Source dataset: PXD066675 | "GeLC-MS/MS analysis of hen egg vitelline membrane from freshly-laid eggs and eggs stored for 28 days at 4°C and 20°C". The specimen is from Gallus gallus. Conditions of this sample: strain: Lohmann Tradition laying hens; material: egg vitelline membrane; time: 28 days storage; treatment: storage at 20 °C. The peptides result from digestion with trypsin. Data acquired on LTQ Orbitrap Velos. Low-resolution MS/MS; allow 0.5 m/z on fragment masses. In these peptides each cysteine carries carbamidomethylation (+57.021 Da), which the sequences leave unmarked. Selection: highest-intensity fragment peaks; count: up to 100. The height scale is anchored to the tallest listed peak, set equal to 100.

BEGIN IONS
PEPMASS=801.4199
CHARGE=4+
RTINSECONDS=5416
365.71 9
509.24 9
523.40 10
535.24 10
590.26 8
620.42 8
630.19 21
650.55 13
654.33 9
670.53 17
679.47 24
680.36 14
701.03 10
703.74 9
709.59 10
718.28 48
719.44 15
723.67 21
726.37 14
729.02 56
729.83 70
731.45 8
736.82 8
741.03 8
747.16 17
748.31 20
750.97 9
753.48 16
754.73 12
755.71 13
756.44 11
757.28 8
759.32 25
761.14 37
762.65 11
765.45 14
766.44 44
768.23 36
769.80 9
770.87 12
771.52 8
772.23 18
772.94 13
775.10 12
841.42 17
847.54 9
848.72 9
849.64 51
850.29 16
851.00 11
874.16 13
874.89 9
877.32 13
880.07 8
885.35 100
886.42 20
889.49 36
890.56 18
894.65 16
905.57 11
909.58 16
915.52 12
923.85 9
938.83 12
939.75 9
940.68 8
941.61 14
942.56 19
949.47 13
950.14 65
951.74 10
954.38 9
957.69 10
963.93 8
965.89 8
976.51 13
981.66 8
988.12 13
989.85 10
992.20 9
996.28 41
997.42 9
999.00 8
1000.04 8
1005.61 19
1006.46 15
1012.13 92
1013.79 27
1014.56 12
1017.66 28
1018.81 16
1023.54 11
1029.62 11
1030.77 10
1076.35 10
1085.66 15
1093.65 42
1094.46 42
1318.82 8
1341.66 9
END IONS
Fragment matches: y6 at 650.55, y7 +D at 765.45, y13^2 at 729.02, y15^2 +QL at 849.64, y16^2 +A at 885.35, y17^2 +E at 949.47, y18^2 +Q at 1013.79, y19^2 +C at 1093.65, y19^3 at 729.83, b6 at 523.40, b7 +P at 620.42, b10 +VAV at 889.49, b11 +Q at 1017.66, b14^2 +CQE at 718.28, b15^2 +A at 753.48, b17^2 +QL at 874.16, b20^2 +VVT at 1023.54, b10 13C at 890.56, b11 13C at 1018.81
What it could be: {"AVAGSHPVAVQCQEAQLVVTVHRDLFGTGR": "secure, 99%"}
PTMs: only the fixed ones | Calculated mass: 3201.6465 Da | Backbone bonds with an ion: 12 of 29 | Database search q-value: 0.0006 | Protein's organism: Gallus gallus